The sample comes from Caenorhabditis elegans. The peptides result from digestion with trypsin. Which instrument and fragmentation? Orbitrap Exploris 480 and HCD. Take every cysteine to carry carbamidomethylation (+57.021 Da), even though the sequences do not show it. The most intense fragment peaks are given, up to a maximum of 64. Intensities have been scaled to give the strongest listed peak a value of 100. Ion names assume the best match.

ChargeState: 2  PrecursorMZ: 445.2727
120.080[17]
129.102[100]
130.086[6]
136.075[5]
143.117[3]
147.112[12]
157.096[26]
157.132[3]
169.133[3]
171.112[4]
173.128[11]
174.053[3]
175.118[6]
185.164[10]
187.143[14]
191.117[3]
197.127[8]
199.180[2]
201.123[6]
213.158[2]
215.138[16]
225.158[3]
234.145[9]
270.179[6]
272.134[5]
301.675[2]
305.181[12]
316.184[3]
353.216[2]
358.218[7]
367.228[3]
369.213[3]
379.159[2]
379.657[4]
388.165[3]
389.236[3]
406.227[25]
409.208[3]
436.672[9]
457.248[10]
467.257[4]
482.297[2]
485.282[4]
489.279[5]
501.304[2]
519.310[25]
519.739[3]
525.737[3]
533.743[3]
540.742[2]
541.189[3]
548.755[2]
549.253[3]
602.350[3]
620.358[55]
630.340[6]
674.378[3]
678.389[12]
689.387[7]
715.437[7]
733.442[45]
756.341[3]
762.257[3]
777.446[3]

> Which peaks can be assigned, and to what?
129.102 a2+
620.358 y6+
733.442 y7+
157.096 b2+
406.227 y4+
519.310 y5+
215.138 int LT
187.143 int LT-CO
147.112 y1+
305.181 y3+
185.164 int VL-CO
234.145 y2+
197.127 int LT-H2O
358.218 y7-H2O++
715.437 y7-H2O+
130.086 y1-NH3+
270.179 b3+
602.350 y6-H2O+
316.184 int TIT
367.228 y7++
353.216 b4-H2O+
501.304 y5-H2O+
213.158 int VL
301.675 y6-H2O++

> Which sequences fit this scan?
GVLTITASK (confidence 99%)

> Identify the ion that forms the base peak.
Peak m/z 129.102 -> a2+: the first 2 residues (GV), charge 1+, minus CO.

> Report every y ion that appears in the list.
y1, y2, y3, y4, y5, y6 and y7.

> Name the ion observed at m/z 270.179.
Ion b3+ is the peak at m/z 270.179: the first 3 residues (GVL), charge 1+.

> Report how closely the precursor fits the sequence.
Compared with the calculated m/z (445.2713), the error amounts to +3.2 ppm.